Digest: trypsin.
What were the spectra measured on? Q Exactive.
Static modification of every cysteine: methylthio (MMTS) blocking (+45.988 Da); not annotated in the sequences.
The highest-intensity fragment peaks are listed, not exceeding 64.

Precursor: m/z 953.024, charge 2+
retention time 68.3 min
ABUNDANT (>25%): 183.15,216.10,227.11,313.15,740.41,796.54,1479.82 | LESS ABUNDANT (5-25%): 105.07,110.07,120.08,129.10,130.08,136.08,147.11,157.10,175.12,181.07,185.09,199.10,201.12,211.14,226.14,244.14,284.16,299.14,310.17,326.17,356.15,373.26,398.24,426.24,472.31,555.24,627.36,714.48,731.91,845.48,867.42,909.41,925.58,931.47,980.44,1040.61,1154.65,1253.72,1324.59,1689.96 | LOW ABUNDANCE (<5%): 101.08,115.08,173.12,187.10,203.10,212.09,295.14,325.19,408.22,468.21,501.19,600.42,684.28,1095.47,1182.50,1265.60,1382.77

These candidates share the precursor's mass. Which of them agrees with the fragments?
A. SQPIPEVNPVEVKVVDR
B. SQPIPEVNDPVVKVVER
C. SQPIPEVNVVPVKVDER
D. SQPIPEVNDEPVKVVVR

D, sequence SQPIPEVNDEPVKVVVR. How many b and y ions does each candidate match? 13 for A, 14 for B, 13 for C and 17 for D.

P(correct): 99%
Fragment annotation: y1 (175.12), y3 (373.26), y5 (600.42), y7 (796.54), y8 (925.58), y9 (1040.61), y10 (1154.65), y11 (1253.72), y11++ (627.36), y12 (1382.77), y13 (1479.82), y13++ (740.41), y15 (1689.96), y15++ (845.48), b2 (216.10), b3 (313.15), b4 (426.24), b3-H2O (295.14), a4 (398.24), PI-CO internal (183.15), PI internal (211.14), PEV internal (326.17), PEVND internal (555.24), PEVNDE internal (684.28)